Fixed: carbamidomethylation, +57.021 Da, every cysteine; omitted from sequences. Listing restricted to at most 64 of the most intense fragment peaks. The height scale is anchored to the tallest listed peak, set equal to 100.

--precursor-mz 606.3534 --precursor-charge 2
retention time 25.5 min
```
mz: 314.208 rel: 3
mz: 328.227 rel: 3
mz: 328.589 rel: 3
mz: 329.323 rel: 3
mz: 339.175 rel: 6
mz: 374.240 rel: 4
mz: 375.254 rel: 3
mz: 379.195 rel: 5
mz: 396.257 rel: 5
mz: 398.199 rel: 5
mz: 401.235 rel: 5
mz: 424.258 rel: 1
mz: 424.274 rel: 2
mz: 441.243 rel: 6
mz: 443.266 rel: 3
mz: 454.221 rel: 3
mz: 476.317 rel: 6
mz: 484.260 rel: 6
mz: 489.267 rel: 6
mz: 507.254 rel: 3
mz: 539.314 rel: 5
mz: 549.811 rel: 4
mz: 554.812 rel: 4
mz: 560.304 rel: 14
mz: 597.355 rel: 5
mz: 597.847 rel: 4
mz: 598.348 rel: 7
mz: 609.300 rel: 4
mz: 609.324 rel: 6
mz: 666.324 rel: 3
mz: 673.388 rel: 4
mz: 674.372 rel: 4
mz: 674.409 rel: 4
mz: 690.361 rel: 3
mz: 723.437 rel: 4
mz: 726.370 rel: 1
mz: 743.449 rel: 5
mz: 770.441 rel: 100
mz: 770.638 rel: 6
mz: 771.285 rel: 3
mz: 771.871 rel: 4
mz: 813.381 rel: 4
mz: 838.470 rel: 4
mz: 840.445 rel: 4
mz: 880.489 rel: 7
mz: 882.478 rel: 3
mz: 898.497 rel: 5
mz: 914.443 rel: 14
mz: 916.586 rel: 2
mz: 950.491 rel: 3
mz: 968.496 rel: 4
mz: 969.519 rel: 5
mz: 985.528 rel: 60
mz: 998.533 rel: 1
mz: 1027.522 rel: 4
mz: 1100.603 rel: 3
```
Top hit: ILSQPLADIGGK, 99%
Modifications: none | Molecular formula: C54H94N14O17 | Calculated mass: 1210.6921 Da | Matched intensity: 60% | Backbone bonds with an ion: 8 of 11 | Precursor neutral mass: 1210.692 Da | Order not shown by the fragments: I9-K12
Peaks accounted for: [(314.208, "b(3)"), (374.240, "y(4)"), (424.258, "b(4)-H2O"), (441.243, "y(9)-NH3++"), (484.260, "y(10)-H2O++"), (489.267, "y(5)"), (539.314, "b(5)"), (549.811, "y(11)++"), (560.304, "y(6)"), (673.388, "y(7)"), (723.437, "b(7)"), (770.441, "y(8)"), (838.470, "b(8)"), (880.489, "y(9)-H2O"), (898.497, "y(9)"), (968.496, "y(10)-NH3"), (985.528, "y(10)")]

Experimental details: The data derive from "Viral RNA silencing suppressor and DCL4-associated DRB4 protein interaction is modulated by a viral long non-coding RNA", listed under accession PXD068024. Sample from Nicotiana benthamiana. Sample details: material: leaf; treatment: TurboID-EYFP-p14 (bait); extract: streptavidin enrichment of biotinylated proteins; dose: 200 µM biotin; time: 40 h post-infiltration plus 6 h biotin; method: timsTOF Pro 2, DDA. Proteins were digested with trypsin.